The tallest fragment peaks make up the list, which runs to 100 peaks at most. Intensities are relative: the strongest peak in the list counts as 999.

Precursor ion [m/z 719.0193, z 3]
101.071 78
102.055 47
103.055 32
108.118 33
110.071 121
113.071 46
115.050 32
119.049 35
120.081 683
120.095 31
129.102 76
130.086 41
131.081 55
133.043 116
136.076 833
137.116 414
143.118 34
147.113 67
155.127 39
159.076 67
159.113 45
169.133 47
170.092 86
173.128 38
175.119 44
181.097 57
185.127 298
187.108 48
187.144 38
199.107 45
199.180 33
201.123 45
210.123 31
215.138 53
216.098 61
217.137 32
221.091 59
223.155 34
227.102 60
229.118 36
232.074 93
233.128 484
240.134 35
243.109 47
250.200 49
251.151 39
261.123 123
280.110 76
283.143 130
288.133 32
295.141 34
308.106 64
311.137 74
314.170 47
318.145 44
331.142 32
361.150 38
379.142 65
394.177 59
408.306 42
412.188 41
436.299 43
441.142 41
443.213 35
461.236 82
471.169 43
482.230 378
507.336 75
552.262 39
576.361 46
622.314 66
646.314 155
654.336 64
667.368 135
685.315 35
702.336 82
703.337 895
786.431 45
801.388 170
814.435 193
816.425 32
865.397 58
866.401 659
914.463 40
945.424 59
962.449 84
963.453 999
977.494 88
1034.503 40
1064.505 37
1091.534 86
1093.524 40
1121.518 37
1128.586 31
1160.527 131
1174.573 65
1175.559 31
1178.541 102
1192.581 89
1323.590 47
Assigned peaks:
y1 185.127
y2 314.170
y3 461.236
y5 646.314
y6 703.337
y7 866.401
y8 963.453
y8++ 482.230
y9 1064.505
y10 1121.518
y11 1178.541
b2 250.200
b4 436.299
b5 507.336
b6 667.368
b7 814.435
b8 977.494
b10 1091.534
b11 1192.581
y10-H2O++ 552.262
y11-H2O 1160.527
y12-H2O 1323.590
b11-H2O 1174.573
b11-NH3 1175.559
a4 408.306
internal GG 115.050
internal GT-CO 131.081
internal GT 159.076
internal SV-CO 159.113
internal LS-CO 173.128
internal TP-H2O 181.097
internal SV 187.108
internal TP 199.107
internal LS 201.123
internal GGT 216.098
internal YG 221.091
internal AC(+57.02) 232.074
internal PY-CO 233.128
internal GGQ 243.109
internal PY 261.123
internal C(+57.02)F-CO 280.110
internal FY-CO 283.143
internal C(+57.02)F 308.106
internal FY 311.137
internal PYG 318.145
internal VAC(+57.02) 331.142
internal AC(+57.02)F 379.142
internal C(+57.02)FY 471.169
imm Q 101.071
imm E 102.055
imm F 120.081
imm C(cam) 133.043
imm Y 136.076
Proposed peptide: K(+8.01)LSVAC(+57.02)FYGGTPYGGQFER(+10.01), 0.99
PTMs: a heavy SILAC label on K1, carbamidomethylation on C6 and a heavy SILAC label on R19; Molecular formula: C85[13C]12H141N19[15N]6O28S; Calculated monoisotopic mass: 2154.0323 Da; Error: +1.7 ppm; Share of listed intensity explained: 76%; Bond coverage: 15 of 18; Source protein: Nucleolar RNA helicase 2 (DDX21, Q9NR30); Species: Homo sapiens; Precursor neutral mass: 2154.036 Da; Order not shown by the fragments: K1-L2, S3-V4, G15-Q16

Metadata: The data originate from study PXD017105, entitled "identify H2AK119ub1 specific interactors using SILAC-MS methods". Material from Homo sapiens was analysed. Conditions of this sample: strain: HEK293T; material: nuclear extract pull-down; extract: mononucleosome pull-down, in-gel digest; bait: H2AK119ub1 mononucleosome and unmodified H2A mononucleosome mixed. Protein digestion was performed with trypsin. Fragmentation: HCD; instrument: Q Exactive.